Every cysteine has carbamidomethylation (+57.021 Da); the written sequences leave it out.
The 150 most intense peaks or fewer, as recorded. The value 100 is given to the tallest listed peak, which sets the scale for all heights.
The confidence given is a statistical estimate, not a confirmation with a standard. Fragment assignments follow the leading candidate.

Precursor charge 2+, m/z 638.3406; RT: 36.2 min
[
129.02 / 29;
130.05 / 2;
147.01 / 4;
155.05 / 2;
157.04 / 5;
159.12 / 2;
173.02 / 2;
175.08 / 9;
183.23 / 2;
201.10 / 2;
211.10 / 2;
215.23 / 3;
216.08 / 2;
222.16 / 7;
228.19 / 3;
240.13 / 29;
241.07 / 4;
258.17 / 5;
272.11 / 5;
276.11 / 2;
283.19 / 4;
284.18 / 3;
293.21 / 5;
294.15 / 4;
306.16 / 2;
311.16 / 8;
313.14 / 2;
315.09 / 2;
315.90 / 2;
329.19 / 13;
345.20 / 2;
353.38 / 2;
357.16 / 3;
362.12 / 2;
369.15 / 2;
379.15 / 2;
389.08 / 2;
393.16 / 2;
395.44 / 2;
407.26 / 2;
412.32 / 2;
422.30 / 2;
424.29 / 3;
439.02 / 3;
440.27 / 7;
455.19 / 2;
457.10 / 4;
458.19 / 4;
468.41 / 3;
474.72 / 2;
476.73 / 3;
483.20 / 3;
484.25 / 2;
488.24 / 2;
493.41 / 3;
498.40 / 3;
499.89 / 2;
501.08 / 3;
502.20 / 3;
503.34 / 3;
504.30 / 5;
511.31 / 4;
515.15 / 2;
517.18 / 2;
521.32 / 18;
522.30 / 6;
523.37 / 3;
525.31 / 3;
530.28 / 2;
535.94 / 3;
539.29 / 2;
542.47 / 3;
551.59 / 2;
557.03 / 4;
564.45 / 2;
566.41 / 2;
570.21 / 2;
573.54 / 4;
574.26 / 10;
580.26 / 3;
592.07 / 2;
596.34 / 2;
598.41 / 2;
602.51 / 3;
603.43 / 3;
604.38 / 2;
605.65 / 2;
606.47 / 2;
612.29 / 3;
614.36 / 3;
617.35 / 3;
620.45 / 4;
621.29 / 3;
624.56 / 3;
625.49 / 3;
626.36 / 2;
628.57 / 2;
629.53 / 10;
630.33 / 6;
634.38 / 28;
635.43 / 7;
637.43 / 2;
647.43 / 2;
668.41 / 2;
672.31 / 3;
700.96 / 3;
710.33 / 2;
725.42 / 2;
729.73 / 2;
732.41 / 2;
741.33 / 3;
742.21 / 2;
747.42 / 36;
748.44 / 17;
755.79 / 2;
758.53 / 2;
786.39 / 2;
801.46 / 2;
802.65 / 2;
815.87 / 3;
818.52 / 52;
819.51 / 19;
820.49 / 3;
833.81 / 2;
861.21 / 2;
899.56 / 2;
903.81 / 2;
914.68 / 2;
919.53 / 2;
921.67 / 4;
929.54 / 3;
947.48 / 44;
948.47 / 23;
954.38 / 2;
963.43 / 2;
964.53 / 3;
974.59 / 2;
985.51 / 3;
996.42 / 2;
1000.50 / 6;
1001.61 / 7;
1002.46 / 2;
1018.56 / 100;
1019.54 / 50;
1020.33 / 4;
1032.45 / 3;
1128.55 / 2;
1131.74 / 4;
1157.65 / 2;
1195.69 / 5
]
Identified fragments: 175.08 (y(1) +R) | 306.16 (y(2) +M) | 407.26 (y(3) +T) | 521.32 (y(4) +N) | 634.38 (y(5) +L) | 747.42 (y(6) +L) | 818.52 (y(7) +A) | 947.48 (y(8) +E) | 1018.56 (y(9) +A) | 574.26 (y(10)^2 +K) | 258.17 (b(2) +EK) | 329.19 (b(3) +A) | 617.35 (y(5)-17) | 801.46 (y(7)-17) | 929.54 (y(8)-18) | 1000.50 (y(9)-18) | 240.13 (b(2)-18) | 311.16 (b(3)-18) | 440.27 (b(4)-18) | 511.31 (b(5)-18) | 629.53 (precursor-18^2) | 522.30 (y(4)+i) | 635.43 (y(5)+i) | 748.44 (y(6)+i) | 819.51 (y(7)+i) | 948.47 (y(8)+i) | 1019.54 (y(9)+i)
Proposed peptides:
1. EKAEALLNTMR	99%
Chemical formula: C53H94N16O18S; Error: +1.1 ppm; Cleavages seen: 10 of 10; Residues the ladder does not order: none

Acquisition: The origin of the sample is Arabidopsis thaliana. The sample: treatment: CLE45 peptide; material: roots; dose: 20 nM; time: 3 h treatment; extract: anti-GFP immunoprecipitate, gel lane 15-250 kDa. The proteins underwent trypsin digestion. For these measurements the instrument was Orbitrap Fusion. Fragments were measured at unit resolution, so match them within 0.5 m/z.